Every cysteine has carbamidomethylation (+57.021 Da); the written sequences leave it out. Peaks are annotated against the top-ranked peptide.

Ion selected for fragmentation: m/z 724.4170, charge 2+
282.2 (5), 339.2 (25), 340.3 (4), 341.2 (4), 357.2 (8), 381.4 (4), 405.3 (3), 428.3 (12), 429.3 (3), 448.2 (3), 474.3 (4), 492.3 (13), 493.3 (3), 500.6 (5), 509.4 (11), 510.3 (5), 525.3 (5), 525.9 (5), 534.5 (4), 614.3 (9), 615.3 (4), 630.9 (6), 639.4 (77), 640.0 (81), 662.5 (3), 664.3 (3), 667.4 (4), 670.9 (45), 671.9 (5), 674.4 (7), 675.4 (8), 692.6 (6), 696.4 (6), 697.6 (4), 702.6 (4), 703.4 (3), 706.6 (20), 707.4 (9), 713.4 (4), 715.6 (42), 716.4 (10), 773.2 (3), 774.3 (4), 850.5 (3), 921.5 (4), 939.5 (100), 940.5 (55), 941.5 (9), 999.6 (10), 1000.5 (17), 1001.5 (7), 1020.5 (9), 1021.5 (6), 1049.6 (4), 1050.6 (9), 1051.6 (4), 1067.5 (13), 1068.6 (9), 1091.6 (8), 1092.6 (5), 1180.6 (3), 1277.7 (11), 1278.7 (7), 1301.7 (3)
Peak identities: y3-H2O 339.2, y3 357.2, b3 381.4, y4 428.3, y4 isotope 429.3, b4-NH3 492.3, b4-NH3 isotope 493.3, b4 509.4, b4 isotope 510.3, y6 614.3, y6 isotope 615.3, y12++ 639.4, y7-NH3 696.4, y7 713.4, parent-H2O++ 715.6, y9-H2O 921.5, y9 939.5, y9 isotope 940.5, b9 1020.5, b9 isotope 1021.5, y10-H2O 1049.6, y10-NH3 1050.6, y10-NH3 isotope 1051.6, y10 1067.5, y10 isotope 1068.6, b10 1091.6, b10 isotope 1092.6, y11 1180.6, y12 1277.7, y12 isotope 1278.7, b12 1301.7
Leading candidate: (+42.01)-KPLQPEVGEAPLK - 90%
Modified residues: acetylation on the N-terminus
Chemical formula: C66H110N16O20
Monoisotopic mass: 1446.8082 Da
Explained intensity: 60%
Stretches of unproven order: P5-E6, G8-E9, P11-L12

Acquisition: Synthetic tryptic peptides representing human proteins were made in pools of about 1,000 peptides and measured by LC-MS/MS. Runs differ by peptide pool and by fragmentation method (HCD, CID, ETD, EThCD), to build a spectral library for deep-learning spectrum prediction. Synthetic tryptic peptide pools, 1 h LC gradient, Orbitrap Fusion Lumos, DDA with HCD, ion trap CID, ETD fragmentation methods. Conditions of this sample: run type: standard; material: synthetic tryptic peptide pool. Fragmentation: CID. Fragment tolerance: 0.5 m/z. Source: synthetic peptides.